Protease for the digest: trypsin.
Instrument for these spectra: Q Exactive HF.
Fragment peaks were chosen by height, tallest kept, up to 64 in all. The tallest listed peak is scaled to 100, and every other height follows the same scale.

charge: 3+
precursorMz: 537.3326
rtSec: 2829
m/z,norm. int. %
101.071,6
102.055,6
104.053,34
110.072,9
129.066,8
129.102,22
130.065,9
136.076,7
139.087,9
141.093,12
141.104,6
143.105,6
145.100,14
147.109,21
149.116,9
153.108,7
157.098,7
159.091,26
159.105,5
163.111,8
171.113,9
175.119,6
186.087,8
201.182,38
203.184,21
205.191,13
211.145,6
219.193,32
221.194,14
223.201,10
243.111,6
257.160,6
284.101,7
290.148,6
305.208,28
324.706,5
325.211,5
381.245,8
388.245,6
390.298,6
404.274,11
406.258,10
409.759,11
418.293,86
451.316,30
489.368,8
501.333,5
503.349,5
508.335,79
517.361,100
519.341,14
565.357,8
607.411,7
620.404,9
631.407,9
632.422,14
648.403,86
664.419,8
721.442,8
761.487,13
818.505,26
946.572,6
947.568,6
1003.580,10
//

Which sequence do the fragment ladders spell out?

Precursor m/z 537.3326, charge 3+, neutral mass 1608.976 Da.

Reading the y ions from the C-terminus, with water plus a proton (19.018) as the start:
y1 451.316: +432.298 = K(+304.21)
y2 508.335: +57.019 = G
y3 607.411: +99.076 = V
y4 664.419: +57.008 = G
y5 721.442: +57.023 = G
From the last y ion to the whole peptide (MH+): 888.54 = unidentified residues

b series, read from the N-terminus, starting from a proton (1.007):
b1 418.293: +417.286 = L/I with the terminal +304.21
b2 517.361: +99.068 = V
b3 648.403: +131.042 = M
b4 761.487: +113.084 = L/I
b5 818.505: +57.018 = G
b(n) 946.572: +128.067 = a gap, perhaps Q, or A + G
b(n) 1003.580: +57.008 = G
What remains between the final b ion and the whole peptide (MH+, less water)? 588.39 = a gap, perhaps K(+304.21) + R

Given the precursor mass, the b ion at 818.505 and the y ion at 721.442 break bonds that are 71.04 apart: A

Match: (+304.21)-LVMLGAGGVGK(+304.21), calculated mass 1608.985 Da. Telling L from I takes more than these masses.

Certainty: very strong
Peak labels:
101.071: GA-CO internal
104.053: M immonium
129.066: GA internal
129.102: GV-CO internal
157.098: GV internal
171.113: LG internal
186.087: GAG internal
305.208: cleaved tag
390.298: a1
418.293: b1
451.316: y1
489.368: a2
508.335: y2
517.361: b2
607.411: y3
620.404: a3
648.403: b3
664.419: y4
721.442: y5
761.487: b4
818.505: b5
946.572: b7
947.568: b7 isotope
1003.580: b8